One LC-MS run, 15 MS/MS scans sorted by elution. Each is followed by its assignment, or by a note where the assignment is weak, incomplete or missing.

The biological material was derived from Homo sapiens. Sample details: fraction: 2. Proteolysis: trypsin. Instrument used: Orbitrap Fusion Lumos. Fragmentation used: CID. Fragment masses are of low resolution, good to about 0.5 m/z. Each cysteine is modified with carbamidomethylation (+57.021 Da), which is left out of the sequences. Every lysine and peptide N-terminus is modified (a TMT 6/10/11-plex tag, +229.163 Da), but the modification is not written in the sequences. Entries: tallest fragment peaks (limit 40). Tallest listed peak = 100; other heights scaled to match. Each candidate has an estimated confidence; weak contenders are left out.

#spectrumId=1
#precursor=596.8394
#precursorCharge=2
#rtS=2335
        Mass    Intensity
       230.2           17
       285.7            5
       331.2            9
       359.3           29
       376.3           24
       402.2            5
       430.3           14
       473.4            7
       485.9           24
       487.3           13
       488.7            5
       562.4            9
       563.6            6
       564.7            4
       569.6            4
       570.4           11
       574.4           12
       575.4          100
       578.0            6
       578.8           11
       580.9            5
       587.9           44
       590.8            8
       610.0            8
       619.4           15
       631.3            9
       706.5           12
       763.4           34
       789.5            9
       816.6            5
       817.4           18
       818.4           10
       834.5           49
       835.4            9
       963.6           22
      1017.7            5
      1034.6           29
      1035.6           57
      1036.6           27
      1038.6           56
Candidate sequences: {"EAGSGWK": "99%"}
Modifications: only the fixed ones; Calculated mass: 1191.6654 Da; Precursor mass error: -0.9 ppm; Order not shown by the fragments: none
Fragment ions: y1 376.3; y2 562.4; y3 619.4; y4 706.5; y5 763.4; y6 834.5; b2 430.3; b3 487.3; b4 574.4; b5 631.3; b6 817.4; a1 331.2; a2 402.2; a6 789.5; b1 or y1-NH3 359.3; prec-H2O²⁺ 587.9; b6 M+1 818.4; y6 M+1 835.4

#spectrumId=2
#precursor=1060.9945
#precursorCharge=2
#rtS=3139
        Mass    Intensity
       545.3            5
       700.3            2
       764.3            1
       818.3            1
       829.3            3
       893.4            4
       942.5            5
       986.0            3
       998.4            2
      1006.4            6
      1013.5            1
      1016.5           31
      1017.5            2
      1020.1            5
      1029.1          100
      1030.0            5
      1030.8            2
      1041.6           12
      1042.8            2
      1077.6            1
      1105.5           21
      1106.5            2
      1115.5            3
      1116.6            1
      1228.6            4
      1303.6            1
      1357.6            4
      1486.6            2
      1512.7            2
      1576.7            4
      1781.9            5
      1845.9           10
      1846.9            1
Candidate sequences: {"EM[Oxidation]EEELVPTGSEPGDTR": "99%"}
Modifications: oxidation on M2; Calculated mass: 2119.9782 Da; Precursor mass error: -1.8 ppm; Order not shown by the fragments: E1-E4, P8-T9, G10-E12, P13-D15, T16-R17
Fragment ions: y5 545.3; y8 818.3; y10 1016.5; y11 1115.5; y12 1228.6; y13 1357.6; b4 764.3; b5 893.4; b6 1006.4; b7 1105.5; b9 1303.6; b12 1576.7; b15 1845.9; a7 1077.6; y10 M+1 1017.5; b7 M+1 1106.5; y11 M+1 1116.6; b15 M+1 1846.9

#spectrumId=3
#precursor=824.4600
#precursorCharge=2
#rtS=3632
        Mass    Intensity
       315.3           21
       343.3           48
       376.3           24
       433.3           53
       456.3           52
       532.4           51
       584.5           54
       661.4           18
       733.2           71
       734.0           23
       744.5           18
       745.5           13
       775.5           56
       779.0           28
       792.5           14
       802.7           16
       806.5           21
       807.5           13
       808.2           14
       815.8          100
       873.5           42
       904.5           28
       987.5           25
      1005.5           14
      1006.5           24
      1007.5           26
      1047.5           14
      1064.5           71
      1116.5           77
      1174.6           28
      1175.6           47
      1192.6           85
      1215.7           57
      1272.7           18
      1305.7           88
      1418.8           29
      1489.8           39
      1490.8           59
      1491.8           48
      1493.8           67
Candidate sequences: {"LIQCENEVGK": "99%"}
Modifications: only the fixed ones; Calculated mass: 1646.9067 Da; Precursor mass error: -0.8 ppm; Order not shown by the fragments: none
Fragment ions: y1 376.3; y2 433.3; y3 532.4; y4 661.4; y5 775.5; y6 904.5; y7 1064.5; y8 1192.6; y9 1305.7; b1 343.3; b2 456.3; b3 584.5; b4 744.5; b5 873.5; b6 987.5; b7 1116.5; b8 1215.7; b9 1272.7; y7-NH3 1047.5; y8-H2O 1174.6; y8-NH3 1175.6; a1 315.3; prec-H2O²⁺ 815.8

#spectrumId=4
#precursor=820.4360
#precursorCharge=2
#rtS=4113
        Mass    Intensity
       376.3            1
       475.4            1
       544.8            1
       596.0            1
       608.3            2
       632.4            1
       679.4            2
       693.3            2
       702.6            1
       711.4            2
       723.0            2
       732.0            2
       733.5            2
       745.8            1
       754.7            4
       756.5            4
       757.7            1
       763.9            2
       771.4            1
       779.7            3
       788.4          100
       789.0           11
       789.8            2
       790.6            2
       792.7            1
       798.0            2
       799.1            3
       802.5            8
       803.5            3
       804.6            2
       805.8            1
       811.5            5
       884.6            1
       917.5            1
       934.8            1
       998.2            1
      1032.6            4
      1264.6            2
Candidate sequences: {"YSGRPVNLM[Oxidation]GTSL": "90%"}
Modifications: oxidation on M9; Calculated mass: 1638.8602 Da; Precursor mass error: -1.7 ppm; Order not shown by the fragments: Y1-L13
Fragment ions: prec-H2O²⁺ 811.5

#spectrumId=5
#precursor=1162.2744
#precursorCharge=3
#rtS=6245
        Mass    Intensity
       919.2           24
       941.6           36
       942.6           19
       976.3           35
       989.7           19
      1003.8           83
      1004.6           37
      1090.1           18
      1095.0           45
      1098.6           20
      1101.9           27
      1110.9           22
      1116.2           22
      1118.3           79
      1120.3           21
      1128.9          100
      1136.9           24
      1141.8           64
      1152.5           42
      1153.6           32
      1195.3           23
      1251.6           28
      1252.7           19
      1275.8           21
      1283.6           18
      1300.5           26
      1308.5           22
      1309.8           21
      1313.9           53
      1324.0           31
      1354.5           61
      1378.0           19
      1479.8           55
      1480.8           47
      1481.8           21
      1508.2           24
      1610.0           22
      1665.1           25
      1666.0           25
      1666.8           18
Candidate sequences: {"LEEMGFTDVGPENKPVSVQETYEAK": "90%"}
Modifications: only the fixed ones; Calculated mass: 3483.8052 Da; Precursor mass error: -1.1 ppm; Order not shown by the fragments: L1-D8, P11-E12, P15-V16, S17-K25
Fragment ions: y9 1283.6; y11 1479.8; y12²⁺ 919.2; y13²⁺ 976.3; b8 1152.5; b9 1251.6; b10 1308.5; b14²⁺ 1003.8; b16²⁺ 1101.9; b8 M+1 1153.6; b9 M+1 1252.7; y11 M+1 1480.8

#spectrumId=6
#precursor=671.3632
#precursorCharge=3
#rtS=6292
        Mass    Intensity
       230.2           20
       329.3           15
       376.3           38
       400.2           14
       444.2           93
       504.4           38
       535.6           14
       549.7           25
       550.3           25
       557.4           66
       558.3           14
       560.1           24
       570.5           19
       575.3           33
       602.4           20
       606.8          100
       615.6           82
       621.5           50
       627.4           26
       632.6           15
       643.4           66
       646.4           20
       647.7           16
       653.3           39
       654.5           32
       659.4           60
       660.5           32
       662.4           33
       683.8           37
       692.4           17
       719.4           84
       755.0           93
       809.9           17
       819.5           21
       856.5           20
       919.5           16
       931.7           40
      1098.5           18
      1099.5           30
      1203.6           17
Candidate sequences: {"ADLDIVTMDYAAQK": "90%"}
Modifications: only the fixed ones; Calculated mass: 2011.0702 Da; Precursor mass error: -1.2 ppm; Order not shown by the fragments: A1-D9
Fragment ions: y1 376.3; y2 504.4; y3 575.3; y4 646.4; b9 1203.6; b9²⁺ 602.4; b10²⁺ 683.8; b11²⁺ 719.4; b12²⁺ 755.0; y3-H2O 557.4; b13-H2O²⁺ 809.9; b6 or y13²⁺ 856.5; y3-H2O M+1 558.3

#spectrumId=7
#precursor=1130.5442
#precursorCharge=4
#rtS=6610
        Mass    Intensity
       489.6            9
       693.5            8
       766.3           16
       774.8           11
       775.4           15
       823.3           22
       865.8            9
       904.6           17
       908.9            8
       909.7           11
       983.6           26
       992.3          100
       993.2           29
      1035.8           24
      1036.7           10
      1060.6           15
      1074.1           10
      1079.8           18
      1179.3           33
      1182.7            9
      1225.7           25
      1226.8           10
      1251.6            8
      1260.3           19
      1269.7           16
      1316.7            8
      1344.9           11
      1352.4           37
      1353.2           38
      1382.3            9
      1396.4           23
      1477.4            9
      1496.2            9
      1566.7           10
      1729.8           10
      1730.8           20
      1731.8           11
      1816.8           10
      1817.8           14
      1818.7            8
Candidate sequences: {"DSPYYQGFESYYSPSYAQSSPGALNPSSQAGVESQALK": "90%"}
Modifications: only the fixed ones; Calculated mass: 4518.1545 Da; Precursor mass error: -1.5 ppm; Order not shown by the fragments: D1-Q6, G7-E9, S10-Y11, P14-S19, P21-A30, G31-V32, S34-K38
Fragment ions: y5 775.4; y6 904.6; y8 1060.6; y18²⁺ 992.3; y19²⁺ 1035.8; y25²⁺ 1352.4; y27²⁺ 1477.4; b6 983.6; b9 1316.7; b11 1566.7; b12 1729.8; b13 1816.8; b13²⁺ 908.9; b19²⁺ 1225.7; y23²⁺ or b20-H2O²⁺ 1260.3; b13 M+1 1817.8

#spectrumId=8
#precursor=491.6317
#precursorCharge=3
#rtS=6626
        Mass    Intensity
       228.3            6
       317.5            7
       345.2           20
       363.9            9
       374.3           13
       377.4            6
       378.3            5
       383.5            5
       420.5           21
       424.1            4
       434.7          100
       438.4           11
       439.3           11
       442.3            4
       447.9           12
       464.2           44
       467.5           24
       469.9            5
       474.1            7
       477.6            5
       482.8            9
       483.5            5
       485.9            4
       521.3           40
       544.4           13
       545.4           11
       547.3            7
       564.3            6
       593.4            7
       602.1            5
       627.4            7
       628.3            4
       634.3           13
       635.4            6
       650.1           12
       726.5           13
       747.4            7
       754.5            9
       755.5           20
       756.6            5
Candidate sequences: {"VQGLVISQMLR": "90%"}
Modifications: only the fixed ones; Calculated mass: 1471.8748 Da; Precursor mass error: -1.0 ppm; Order not shown by the fragments: V1-L4, Q8-M9
Fragment ions: y4 547.3; y5 634.3; y6 747.4; y6²⁺ 374.3; b4 627.4; b5 726.5; b5²⁺ 363.9; b6²⁺ 420.5; b7²⁺ 464.2; b9²⁺ 593.4; b10²⁺ 650.1; b2-H2O 439.3; b4 M+1 628.3; y5 M+1 635.4

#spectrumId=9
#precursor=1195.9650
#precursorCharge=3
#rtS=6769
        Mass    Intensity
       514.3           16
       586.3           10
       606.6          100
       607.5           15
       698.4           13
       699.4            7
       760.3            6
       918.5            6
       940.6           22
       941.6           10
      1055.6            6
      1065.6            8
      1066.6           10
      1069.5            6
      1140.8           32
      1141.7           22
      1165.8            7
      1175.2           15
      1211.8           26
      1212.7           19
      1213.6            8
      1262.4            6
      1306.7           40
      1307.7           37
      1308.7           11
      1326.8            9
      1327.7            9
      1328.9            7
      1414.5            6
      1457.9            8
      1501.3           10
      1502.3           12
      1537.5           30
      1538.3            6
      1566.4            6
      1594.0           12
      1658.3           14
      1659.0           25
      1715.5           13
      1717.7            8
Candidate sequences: {"NLESSTGFQIPSQELASQIDPQKDIEPR": "90%"}
Modifications: only the fixed ones; Calculated mass: 3584.8728 Da; Precursor mass error: +0.1 ppm; Order not shown by the fragments: N1-E3, T6-G7, Q9-I10, P11-I19, P21-D24, I25-E26, P27-R28
Fragment ions: y4 514.3; y8 1211.8; y8²⁺ 606.6; y9 1326.8; y18²⁺ 1140.8; b3 586.3; b5 760.3; b7 918.5; b8 1065.6; b10 1306.7; b26²⁺ 1658.3; y8 M+1 1212.7; b10 M+1 1307.7; y9 M+1 1327.7

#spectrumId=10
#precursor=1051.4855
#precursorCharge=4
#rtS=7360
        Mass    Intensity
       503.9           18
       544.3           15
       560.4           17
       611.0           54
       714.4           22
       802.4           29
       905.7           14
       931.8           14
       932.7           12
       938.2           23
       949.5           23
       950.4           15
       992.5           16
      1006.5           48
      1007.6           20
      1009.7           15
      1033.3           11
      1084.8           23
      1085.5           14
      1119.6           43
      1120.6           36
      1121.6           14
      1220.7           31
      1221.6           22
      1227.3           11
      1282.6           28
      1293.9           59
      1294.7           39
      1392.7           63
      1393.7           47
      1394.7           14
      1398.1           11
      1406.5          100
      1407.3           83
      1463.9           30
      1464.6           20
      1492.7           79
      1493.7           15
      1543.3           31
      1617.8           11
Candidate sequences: {"DLQSEFGITGDPQPSSFSPSSWCQGASQDYGLGGASPR": "90%"}
Modifications: only the fixed ones; Calculated mass: 4201.9126 Da; Precursor mass error: +0.1 ppm; Order not shown by the fragments: D1-E5, P12-Q13, P14-F17, S18-S21, W22-Q28, D29-Y30, G31-L32, G33-R38
Fragment ions: y6 544.3; y8 714.4; y10 992.5; y17²⁺ 905.7; y21²⁺ 1084.8; y25²⁺ 1293.9; y27²⁺ 1406.5; y28²⁺ 1463.9; b5 802.4; b6 949.5; b7 1006.5; b7²⁺ 503.9; b8 1119.6; b8²⁺ 560.4; b9 1220.7; b9²⁺ 611.0; b11 1392.7; b13 1617.8; b6 M+1 950.4; b7 M+1 1007.6; b9 M+1 1221.6; b11 M+1 1393.7

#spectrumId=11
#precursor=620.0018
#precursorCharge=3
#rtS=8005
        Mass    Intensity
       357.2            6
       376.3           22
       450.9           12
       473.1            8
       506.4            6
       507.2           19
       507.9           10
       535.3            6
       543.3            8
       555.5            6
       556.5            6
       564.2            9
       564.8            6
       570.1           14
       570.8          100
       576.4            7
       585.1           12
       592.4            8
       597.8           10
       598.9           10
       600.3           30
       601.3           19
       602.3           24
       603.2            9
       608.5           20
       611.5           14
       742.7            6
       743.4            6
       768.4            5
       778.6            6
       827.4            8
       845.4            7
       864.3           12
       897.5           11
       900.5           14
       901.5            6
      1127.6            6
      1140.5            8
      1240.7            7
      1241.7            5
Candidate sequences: {"EALNQDINIPFANGI": "90%"}
Modifications: only the fixed ones; Calculated mass: 1856.9835 Da; Precursor mass error: +0.0 ppm; Order not shown by the fragments: E1-L3, N4-D6, P10-A12, N13-G14
Fragment ions: y8 845.4; b3 543.3; b6 900.5; b6²⁺ 450.9; b7²⁺ 507.2; b8 1127.6; b8²⁺ 564.2; b9 1240.7; b12²⁺ 778.6; b14²⁺ 864.3; y6-H2O 600.3; b5-NH3 768.4; b8-H2O²⁺ 555.5; b6 M+1 901.5; b9 M+1 1241.7

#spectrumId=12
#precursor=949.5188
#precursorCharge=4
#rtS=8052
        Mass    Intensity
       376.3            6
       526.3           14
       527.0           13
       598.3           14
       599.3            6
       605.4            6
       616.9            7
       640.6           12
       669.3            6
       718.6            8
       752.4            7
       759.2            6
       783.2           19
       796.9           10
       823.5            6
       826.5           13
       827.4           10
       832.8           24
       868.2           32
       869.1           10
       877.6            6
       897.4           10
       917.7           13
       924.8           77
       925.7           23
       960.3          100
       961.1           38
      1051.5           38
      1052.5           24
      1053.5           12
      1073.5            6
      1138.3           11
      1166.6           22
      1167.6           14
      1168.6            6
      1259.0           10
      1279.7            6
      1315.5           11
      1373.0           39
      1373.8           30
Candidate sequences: {"KGPAPELQGVEVALAPEELELDPMAM[Oxidation]TQK": "95%"}
Modifications: oxidation on M26; Calculated mass: 3794.0454 Da; Precursor mass error: +0.2 ppm; Order not shown by the fragments: K1-V10, P16-E17, E18-L21, P23-M24, T27-Q28
Fragment ions: y1 376.3; y3 605.4; y4 752.4; y5 823.5; y7 1051.5; y7²⁺ 526.3; y8 1166.6; b10²⁺ 718.6; b11²⁺ 783.2; b12²⁺ 832.8; b13²⁺ 868.2; b14²⁺ 924.8; b15²⁺ 960.3; b17²⁺ 1073.5; b21²⁺ 1315.5; b22²⁺ 1373.0; b8²⁺ or y9²⁺ 640.6; b20²⁺ or y21²⁺ 1259.0; y7 M+1 1052.5; y8 M+1 1167.6

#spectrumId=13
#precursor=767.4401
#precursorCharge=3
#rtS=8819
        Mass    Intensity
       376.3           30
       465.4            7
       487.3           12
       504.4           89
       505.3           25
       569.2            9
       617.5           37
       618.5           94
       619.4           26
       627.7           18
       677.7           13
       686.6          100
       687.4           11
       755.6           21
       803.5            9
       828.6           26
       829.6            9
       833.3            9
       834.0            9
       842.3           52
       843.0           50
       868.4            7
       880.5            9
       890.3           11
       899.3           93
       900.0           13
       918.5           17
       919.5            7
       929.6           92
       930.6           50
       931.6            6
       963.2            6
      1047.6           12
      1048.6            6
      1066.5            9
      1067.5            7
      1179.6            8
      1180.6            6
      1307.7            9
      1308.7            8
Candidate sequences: {"FAGIPLTPQVEDWIQK": "99%"}
Modifications: only the fixed ones; Calculated mass: 2299.2982 Da; Precursor mass error: +0.1 ppm; Order not shown by the fragments: F1-I4, P5-L6, P8-V10
Fragment ions: y1 376.3; y2 504.4; y3 617.5; y4 803.5; y5 918.5; y6 1047.6; y9²⁺ 686.6; b4 618.5; b6 828.6; b7 929.6; b7²⁺ 465.4; b10²⁺ 627.7; b14²⁺ 899.3; b3-H2O or y2-NH3 487.3; y12²⁺ or b13²⁺ 842.3; b4 M+1 619.4; b6 M+1 829.6; y5 M+1 919.5; b7 M+1 930.6; y6 M+1 1048.6

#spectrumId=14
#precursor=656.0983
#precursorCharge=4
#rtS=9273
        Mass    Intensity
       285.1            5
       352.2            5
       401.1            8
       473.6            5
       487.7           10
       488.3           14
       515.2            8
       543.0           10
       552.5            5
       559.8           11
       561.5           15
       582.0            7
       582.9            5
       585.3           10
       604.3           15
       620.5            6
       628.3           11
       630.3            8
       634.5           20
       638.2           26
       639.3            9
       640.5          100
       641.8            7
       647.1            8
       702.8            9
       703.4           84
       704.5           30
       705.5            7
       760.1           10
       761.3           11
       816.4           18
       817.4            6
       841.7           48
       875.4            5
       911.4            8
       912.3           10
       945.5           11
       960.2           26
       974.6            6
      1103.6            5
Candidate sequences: {"FAGVVPPVAGPWLGVEWDNPER": "90%"}
Modifications: only the fixed ones; Calculated mass: 2620.3641 Da; Precursor mass error: -0.0 ppm; Order not shown by the fragments: F1-V4, P7-L13, G14-V15, P20-R22
Fragment ions: y3 401.1; y4 515.2; y5 630.3; y6 816.4; y7 945.5; y16²⁺ 911.4; y17²⁺ 960.2; b4 604.3; b5 703.4; b13²⁺ 761.3; y6 M+1 817.4

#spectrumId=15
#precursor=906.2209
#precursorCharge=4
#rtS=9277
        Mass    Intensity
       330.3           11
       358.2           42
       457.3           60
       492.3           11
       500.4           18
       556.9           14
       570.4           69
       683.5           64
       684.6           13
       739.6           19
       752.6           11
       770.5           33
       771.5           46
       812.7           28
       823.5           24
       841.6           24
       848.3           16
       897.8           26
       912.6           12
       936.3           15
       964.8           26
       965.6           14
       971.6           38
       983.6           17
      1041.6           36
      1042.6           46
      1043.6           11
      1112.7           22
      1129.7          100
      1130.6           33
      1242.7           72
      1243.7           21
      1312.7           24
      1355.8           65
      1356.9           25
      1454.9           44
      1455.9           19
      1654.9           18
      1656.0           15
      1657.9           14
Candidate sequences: {"SNPAIQAAIDLTAGAAGGTACVLTGQPFDTM[Oxidation]K": "60%"}
Fragment ions: y6 983.6; y15²⁺ 936.3; y16²⁺ 964.8; b16²⁺ 848.3; y1-H2O 358.2; b6-NH3 823.5; a3 500.4